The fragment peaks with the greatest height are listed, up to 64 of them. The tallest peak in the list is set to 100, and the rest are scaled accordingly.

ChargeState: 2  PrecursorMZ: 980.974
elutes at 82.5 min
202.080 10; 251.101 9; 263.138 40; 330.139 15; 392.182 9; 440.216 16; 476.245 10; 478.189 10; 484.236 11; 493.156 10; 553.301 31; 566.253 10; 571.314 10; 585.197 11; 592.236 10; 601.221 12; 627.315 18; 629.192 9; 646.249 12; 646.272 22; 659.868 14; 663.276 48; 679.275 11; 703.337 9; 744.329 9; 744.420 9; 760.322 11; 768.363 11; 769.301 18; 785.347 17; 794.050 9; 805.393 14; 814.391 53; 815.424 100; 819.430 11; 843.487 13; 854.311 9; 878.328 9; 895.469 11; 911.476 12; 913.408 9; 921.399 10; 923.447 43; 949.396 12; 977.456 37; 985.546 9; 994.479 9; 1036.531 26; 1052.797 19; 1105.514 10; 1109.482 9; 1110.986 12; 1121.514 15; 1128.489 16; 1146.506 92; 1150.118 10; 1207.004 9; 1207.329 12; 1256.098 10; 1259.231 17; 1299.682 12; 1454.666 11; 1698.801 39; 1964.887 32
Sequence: NTNFDAPSEGLPINDLPF (probable, 90%)
Theoretical neutral mass: 1959.9214 Da; Share of listed intensity explained: 40%; Bonds covered: 7 of 17; Neutral mass: 1959.933 Da
Fragment matches:
- y7, 815.424
- b11, 1146.506
- b6, 663.276
- y2, 263.138
- b16, 1698.801
- int PINDL, 553.301
- int PIND, 440.216
- b11-H2O, 1128.489
- b3, 330.139
- b6-NH3, 646.249
- y8-NH3, 911.476
- int PSEGL, 484.236
- b7, 760.322
- b5, 592.236
- y9, 985.546

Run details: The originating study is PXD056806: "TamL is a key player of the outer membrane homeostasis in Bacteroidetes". organism=Flavobacterium johnsoniae. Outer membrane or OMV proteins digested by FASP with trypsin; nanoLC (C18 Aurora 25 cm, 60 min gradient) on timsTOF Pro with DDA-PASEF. Recorded for this sample: medium: CYE medium. Proteolysis: trypsin. Instrument used: timsTOF Pro.